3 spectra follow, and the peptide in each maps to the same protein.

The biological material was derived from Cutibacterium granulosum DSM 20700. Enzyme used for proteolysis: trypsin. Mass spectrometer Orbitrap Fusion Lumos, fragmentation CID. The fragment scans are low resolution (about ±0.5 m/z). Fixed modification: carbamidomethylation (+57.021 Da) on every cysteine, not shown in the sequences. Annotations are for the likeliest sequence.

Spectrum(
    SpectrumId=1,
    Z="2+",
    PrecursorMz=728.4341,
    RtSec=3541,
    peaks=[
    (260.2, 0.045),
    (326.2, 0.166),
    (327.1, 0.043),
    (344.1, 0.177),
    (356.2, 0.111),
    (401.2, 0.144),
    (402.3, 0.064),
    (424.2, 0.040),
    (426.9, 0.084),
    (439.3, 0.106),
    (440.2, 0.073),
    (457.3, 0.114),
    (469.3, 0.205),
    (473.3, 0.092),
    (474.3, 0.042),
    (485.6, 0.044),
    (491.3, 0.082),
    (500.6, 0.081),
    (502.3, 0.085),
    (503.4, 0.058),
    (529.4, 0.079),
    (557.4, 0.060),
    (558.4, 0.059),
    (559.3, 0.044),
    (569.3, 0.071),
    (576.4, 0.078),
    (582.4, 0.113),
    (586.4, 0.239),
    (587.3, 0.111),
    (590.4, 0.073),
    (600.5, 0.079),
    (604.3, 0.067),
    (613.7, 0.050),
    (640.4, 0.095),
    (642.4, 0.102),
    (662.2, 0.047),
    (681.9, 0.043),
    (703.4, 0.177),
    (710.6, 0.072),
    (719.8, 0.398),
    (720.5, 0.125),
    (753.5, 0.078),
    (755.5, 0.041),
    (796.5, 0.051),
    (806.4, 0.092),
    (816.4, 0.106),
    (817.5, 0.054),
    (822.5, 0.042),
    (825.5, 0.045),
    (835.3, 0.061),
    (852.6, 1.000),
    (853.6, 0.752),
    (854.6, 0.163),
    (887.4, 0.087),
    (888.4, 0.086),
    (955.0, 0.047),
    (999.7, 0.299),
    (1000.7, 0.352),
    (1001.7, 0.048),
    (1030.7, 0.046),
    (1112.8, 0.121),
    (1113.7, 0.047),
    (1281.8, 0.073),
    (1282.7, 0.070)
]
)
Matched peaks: 401.2 y3+ +PER, 529.4 y4+ +K, 642.4 y5+ +L, 755.5 y6+ +L, 852.6 y7+ +P, 426.9 y7++, 999.7 y8+ +F, 500.6 y8++, 1112.8 y9+ +L, 344.1 b3+ +ETI, 457.3 b4+ +L, 1281.8 b11+, 491.3 y8-H2O++, 326.2 b3-H2O+, 439.3 b4-H2O+, 586.4 b5-H2O+, 796.5 b7-H2O+, 576.4 a5+, 719.8 parent-H2O++, 587.3 b5-H2O+ isotope, 1113.7 y9+ isotope, 1282.7 b11+ isotope
Possible identities:
1. ETILFPLLKPER (99%)

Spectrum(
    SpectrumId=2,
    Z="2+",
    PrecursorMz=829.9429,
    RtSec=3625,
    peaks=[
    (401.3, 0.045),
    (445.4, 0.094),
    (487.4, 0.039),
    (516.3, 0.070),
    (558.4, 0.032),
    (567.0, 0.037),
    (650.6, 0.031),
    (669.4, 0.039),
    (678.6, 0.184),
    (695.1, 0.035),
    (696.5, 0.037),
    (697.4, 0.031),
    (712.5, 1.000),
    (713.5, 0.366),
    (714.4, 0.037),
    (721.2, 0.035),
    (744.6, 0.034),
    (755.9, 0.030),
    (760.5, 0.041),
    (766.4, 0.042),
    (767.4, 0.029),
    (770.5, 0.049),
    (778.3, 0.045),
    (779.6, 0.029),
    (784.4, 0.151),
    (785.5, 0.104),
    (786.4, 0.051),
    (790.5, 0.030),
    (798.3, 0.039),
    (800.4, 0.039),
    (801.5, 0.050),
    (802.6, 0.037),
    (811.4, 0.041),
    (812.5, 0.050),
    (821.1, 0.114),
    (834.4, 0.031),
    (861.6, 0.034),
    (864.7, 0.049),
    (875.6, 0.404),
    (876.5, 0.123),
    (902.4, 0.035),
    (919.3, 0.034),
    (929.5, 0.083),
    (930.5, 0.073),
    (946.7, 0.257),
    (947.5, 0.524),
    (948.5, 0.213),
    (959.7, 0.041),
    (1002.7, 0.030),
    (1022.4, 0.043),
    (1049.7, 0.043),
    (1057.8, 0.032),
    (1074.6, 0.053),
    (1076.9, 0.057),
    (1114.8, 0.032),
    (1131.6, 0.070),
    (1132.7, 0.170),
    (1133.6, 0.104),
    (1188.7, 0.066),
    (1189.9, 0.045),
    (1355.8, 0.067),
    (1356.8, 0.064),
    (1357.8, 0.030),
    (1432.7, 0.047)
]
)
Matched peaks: 401.3 y3+ +LLR, 516.3 y4+ +D, 712.5 y6+ +PV, 875.6 y7+ +Y, 946.7 y8+ +A, 1074.6 y9+ +Q, 1131.6 y10+ +G, 1188.7 y11+ +G, 1432.7 y13+ +DE, 784.4 b8+, 947.5 b9+ +Y, 766.4 b8-H2O+, 929.5 b9-H2O+ or y8-NH3+, 821.1 parent-H2O++, 876.5 y7+ isotope, 948.5 b9+ isotope, 1189.9 y11+ isotope
Possible identities:
1. IIDEGGQAYPVDLLR (99%)

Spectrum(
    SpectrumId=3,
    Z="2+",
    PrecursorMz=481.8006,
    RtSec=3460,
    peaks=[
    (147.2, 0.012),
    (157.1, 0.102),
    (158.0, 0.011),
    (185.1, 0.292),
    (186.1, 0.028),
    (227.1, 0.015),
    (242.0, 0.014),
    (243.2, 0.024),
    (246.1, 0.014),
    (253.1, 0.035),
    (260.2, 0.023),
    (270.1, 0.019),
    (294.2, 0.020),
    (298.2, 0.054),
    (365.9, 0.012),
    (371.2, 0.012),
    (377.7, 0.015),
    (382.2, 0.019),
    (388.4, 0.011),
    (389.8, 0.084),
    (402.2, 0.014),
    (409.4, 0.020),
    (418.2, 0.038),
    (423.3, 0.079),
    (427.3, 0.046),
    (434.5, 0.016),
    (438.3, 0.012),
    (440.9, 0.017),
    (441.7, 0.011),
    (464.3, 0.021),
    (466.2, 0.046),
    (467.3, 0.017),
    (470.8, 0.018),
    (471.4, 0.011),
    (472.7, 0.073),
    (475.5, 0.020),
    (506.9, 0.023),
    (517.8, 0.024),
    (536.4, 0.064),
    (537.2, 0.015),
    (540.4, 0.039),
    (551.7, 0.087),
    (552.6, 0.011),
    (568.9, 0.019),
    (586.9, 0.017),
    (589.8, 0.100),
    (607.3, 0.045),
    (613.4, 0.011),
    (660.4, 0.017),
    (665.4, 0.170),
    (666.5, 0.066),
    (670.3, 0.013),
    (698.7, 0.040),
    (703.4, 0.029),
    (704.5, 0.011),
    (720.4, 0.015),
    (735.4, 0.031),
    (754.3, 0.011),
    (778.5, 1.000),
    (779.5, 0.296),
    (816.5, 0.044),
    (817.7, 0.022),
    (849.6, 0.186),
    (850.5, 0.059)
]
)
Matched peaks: 260.2 y2+ +LK, 423.3 y3+ +Y, 536.4 y4+ +L, 665.4 y5+ +E, 778.5 y6+ +L, 389.8 y6++, 849.6 y7+ +A, 185.1 b2+ +IA, 298.2 b3+ +L, 427.3 b4+ +E, 540.4 b5+ +L, 703.4 b6+ +Y, 816.5 b7+ +L, 243.2 y2-NH3+, 157.1 a2+, 537.2 y4+ isotope, 666.5 y5+ isotope, 704.5 b6+ isotope, 779.5 y6+ isotope, 817.7 b7+ isotope, 850.5 y7+ isotope
Possible identities:
1. IALELYLK (99%)

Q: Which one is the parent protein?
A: Lysine--tRNA ligase (lysS, A0A9X5LT51).

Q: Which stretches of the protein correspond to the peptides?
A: IIDEGGQAYPVDLLR (11-25), IALELYLK (231-238), ETILFPLLKPER (484-495).

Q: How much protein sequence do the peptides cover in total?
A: Coverage by residue: 35 of 495 (7%).